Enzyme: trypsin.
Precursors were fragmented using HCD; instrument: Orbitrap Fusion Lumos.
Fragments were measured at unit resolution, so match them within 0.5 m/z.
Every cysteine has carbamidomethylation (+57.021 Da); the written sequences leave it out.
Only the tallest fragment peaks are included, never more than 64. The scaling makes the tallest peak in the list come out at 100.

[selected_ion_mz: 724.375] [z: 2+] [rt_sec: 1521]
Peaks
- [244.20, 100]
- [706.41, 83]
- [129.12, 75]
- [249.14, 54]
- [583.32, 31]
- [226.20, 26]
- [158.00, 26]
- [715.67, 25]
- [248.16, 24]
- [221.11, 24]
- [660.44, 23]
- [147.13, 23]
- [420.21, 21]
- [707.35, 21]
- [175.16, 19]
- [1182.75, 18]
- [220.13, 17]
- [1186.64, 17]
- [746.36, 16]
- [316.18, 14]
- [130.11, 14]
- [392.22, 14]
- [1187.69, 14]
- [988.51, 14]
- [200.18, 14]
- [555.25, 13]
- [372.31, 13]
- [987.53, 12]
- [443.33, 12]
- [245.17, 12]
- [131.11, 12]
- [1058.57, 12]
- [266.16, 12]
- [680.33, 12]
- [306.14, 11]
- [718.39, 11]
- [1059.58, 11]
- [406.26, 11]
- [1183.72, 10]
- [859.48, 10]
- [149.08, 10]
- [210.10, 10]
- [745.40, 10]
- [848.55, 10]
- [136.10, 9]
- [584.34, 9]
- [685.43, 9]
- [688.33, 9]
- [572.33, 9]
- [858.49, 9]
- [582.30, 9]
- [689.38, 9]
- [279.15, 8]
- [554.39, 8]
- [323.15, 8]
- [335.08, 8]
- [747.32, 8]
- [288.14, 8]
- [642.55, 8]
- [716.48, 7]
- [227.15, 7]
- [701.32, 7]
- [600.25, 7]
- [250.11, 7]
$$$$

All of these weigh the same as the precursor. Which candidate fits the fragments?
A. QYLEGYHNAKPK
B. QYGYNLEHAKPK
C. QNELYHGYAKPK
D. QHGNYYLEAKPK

Candidate D. Count the b and y ions that match: 5 for A, 5 for B, 5 for C and 12 for D.

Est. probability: 99%
What each peak is: 129.12 is y1-H2O | 136.10 is imm. Y | 147.13 is y1 | 226.20 is y2-H2O | 244.20 is y2 | 248.16 is b2-H2O | 249.14 is b2-NH3 | 266.16 is b2 | 306.14 is b3-NH3 | 323.15 is b3 | 372.31 is y3 | 420.21 is b4-NH3 | 443.33 is y4 | 555.25 is y5-NH3 | 572.33 is y5 | 582.30 is b5-H2O | 583.32 is b5-NH3 | 584.34 is b5-NH3 iso1 | 600.25 is b5 | 660.44 is y11(2+) | 685.43 is y6 | 715.67 is p-H2O(2+) | 745.40 is b6-H2O | 746.36 is b6-NH3 | 747.32 is b6-NH3 iso1 | 848.55 is y7 | 858.49 is b7-H2O | 859.48 is b7-NH3 | 987.53 is b8-H2O | 988.51 is b8-NH3 | 1058.57 is b9-H2O | 1182.75 is y10 | 1183.72 is y10 iso1 | 1186.64 is b10-H2O | 1187.69 is b10-H2O iso1